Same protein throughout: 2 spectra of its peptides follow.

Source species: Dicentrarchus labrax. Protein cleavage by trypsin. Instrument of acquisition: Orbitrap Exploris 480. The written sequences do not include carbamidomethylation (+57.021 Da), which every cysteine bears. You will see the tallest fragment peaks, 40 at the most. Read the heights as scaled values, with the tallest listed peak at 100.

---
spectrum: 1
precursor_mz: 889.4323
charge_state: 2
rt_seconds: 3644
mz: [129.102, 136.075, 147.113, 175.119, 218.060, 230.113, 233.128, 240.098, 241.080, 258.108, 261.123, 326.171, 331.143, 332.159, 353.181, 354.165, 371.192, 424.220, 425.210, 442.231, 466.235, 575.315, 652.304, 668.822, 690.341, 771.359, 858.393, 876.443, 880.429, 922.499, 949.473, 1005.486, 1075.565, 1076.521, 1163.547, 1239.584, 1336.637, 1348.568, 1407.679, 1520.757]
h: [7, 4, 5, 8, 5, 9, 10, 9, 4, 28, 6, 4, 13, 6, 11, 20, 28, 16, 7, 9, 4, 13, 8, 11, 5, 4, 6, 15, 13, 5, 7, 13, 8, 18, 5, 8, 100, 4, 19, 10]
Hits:
1) QELAPYAESVDSEALR (99%)
Matched peaks: 136.075 imm(Y) | 175.119 y1 | 230.113 a2 | 233.128 int PY-CO | 240.098 b2-H2O | 241.080 b2-NH3 | 258.108 b2 | 261.123 int PY | 332.159 int APY | 353.181 b3-H2O | 354.165 b3-NH3 | 371.192 b3 | 424.220 b4-H2O | 442.231 b4 | 575.315 y5 | 668.822 y12++ | 690.341 y6 | 876.443 y8 | 880.429 precursor-H2O++ | 1005.486 y9 | 1076.521 y10 | 1239.584 y11 | 1336.637 y12 | 1407.679 y13 | 1520.757 y14

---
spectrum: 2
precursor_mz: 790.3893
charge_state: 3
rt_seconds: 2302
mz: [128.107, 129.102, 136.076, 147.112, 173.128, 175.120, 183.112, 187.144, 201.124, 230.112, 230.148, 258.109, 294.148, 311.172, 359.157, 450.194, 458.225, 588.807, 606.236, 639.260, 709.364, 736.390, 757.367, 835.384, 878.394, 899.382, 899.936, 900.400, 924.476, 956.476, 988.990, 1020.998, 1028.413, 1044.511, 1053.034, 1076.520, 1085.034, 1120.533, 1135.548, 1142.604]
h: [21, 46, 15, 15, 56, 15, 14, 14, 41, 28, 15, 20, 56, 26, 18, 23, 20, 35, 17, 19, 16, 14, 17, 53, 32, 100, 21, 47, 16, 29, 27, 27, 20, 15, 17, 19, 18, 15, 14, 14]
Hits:
1) VTQELNTAKDKLEPYTEDM(ox)K (99%)
Matched peaks: 129.102 y1-H2O | 136.076 imm(Y) | 147.112 y1 | 173.128 a2 | 183.112 b2-H2O | 201.124 b2 | 230.112 int TQ | 230.148 y2-CH4SO | 258.109 int QE | 294.148 y2 | 311.172 b3-H2O | 359.157 int TQE | 450.194 y7++ | 458.225 b4 | 639.260 y5 | 757.367 y19+++ | 835.384 y7-CH4SO | 899.382 y7 | 899.936 y15++ | 924.476 y16-CH4SO++ | 956.476 y16++ | 988.990 y17-CH4SO++ | 1020.998 y17++ | 1028.413 y8 | 1076.520 y18-NH3++ | 1085.034 y18++ | 1135.548 y19++

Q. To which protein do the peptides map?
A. Apolipoprotein A-IV (A0A8C4DD04).

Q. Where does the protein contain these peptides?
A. VTQELNTAKDKLEPYTEDMK (138-157), QELAPYAESVDSEALR (169-184).

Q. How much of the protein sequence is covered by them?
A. covered=36; length=286 residues; coverage=13%